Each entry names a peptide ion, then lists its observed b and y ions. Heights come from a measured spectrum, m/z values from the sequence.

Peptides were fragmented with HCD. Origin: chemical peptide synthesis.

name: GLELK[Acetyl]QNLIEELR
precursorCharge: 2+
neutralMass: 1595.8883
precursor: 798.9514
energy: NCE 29
Mz: [171.113,175.119,288.203,300.155,413.239,417.246,507.783,546.288,583.345,592.835,649.377,659.372,711.404,713.899,772.456,825.446,886.499,938.531,1014.558,1051.615,1180.657,1184.663,1297.747,1309.700,1426.790]
h: [310,140,150,450,200,200,20,470,170,210,190,380,60,20,230,30,579,70,999,30,10,569,220,20,50]
annotation: ["b2+","y1+","y2+","b3+","b4+","y3+","y8++","y4+","b5+","y9++","y10++","y5+","b6+","y11++","y6+","b7+","y7+","b8+","y8+","b9+","b10+","y9+","y10+","b11+","y11+"]

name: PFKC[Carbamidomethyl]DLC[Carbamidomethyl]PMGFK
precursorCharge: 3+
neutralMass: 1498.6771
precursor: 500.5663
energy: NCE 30
Mz: [147.113,245.128,290.152,294.181,324.644,351.203,370.167,373.223,381.186,461.202,482.243,509.728,533.254,579.296,603.759,628.285,648.281,701.819,739.327,761.365,852.411,921.396,967.438,1127.468]
h: [120,50,160,60,170,210,60,40,90,70,150,10,50,999,10,150,150,190,230,80,70,50,50,110]
annotation: ["y1+","b2+","y5++","y2+","b5++","y3+","y6++","b3+","b6++","b7++","y4+","b8++","b4+","y5+","b10++","y10++","b5+","y11++","y6+","b6+","y7+","b7+","y8+","y9+"]

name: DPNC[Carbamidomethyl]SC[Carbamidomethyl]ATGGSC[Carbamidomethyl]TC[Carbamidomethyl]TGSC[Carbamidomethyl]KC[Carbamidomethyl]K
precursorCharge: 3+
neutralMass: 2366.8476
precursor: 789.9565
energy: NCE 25
Mz: [147.113,213.087,307.143,327.130,487.161,500.704,551.228,574.193,595.269,631.243,703.270,731.781,734.223,739.323,782.305,805.260,817.823,840.370,897.838,906.308,941.354,1000.401,1021.370,1078.391,1101.449,1405.533,1462.554,1563.602]
h: [40,100,100,100,110,40,70,60,40,30,70,420,60,150,410,70,330,90,599,50,999,70,659,420,110,40,60,40]
annotation: ["y1+","b2+","y2+","b3+","b4+","y8++","y9++","b5+","y4+","y10++","y12++","y13++","b6+","y6+","y14++","b7+","y15++","y7+","y16++","b8+","y17++","y8+","y18++","y19++","y9+","y12+","y13+","y14+"]

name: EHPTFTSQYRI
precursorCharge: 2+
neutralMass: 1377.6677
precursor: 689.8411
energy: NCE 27
Mz: [267.109,364.162,451.266,556.790,579.325,624.294,625.320,666.357,767.405,914.473,1015.521,1112.573]
h: [679,20,10,150,20,30,30,40,80,70,60,999]
annotation: ["b2+","b3+","y3+","y9++","y4+","b10++","y10++","y5+","y6+","y7+","y8+","y9+"]

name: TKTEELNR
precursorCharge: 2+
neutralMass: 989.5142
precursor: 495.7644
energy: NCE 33
Mz: [175.119,230.150,289.162,331.198,402.246,445.241,460.240,531.289,660.331,761.379]
h: [120,200,20,40,70,90,20,120,210,999]
annotation: ["y1+","b2+","y2+","b3+","y3+","y7++","b4+","y4+","y5+","y6+"]

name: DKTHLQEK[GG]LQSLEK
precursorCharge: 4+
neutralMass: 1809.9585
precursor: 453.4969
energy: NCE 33
Mz: [147.113,173.092,241.622,244.129,276.155,298.164,389.239,445.905,476.271,482.236,547.783,595.320,604.330,668.354,717.414,852.421]
h: [689,50,90,410,450,50,220,60,999,460,150,210,509,130,190,240]
annotation: ["y1+","b3++","b4++","b2+","y2+","b5++","y3+","b10+++","y4+","b4+","b8++","b5+","y5+","b10++","y6+","b7+"]